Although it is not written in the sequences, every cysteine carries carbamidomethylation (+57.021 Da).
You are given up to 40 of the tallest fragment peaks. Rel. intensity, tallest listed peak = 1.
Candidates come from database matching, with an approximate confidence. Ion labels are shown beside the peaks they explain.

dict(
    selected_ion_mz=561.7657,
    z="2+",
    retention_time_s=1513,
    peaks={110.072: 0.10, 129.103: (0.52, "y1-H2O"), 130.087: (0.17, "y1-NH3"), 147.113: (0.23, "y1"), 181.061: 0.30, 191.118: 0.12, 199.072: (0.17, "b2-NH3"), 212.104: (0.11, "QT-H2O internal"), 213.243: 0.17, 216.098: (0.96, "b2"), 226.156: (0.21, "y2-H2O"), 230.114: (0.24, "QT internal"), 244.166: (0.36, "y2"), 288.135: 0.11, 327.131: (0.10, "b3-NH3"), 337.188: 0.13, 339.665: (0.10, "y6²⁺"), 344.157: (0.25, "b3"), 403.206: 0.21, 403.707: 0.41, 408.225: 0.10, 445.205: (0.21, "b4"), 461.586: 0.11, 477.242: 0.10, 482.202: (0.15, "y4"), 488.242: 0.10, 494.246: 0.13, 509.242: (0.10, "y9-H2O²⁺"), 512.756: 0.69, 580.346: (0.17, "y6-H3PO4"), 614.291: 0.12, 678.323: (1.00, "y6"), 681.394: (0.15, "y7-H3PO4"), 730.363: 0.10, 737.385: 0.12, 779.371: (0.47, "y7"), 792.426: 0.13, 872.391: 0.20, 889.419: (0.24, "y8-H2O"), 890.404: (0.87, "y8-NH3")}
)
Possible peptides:
1. SQQTPVGT[Phospho]PK, 99%
Elemental formula: C44H76N13O19P
Explained intensity: 66%
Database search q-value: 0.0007
Organism: Homo sapiens
Measured neutral mass: 1121.517 Da
Specificity: one end was not made by the enzyme
Stretches of unproven order: S1-Q2, P5-V6, G7-T8

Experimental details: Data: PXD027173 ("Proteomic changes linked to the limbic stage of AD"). Organism(s): Homo sapiens. Enzymatic digestion was performed using trypsin. Spectra from Q Exactive HF, fragmentation method HCD.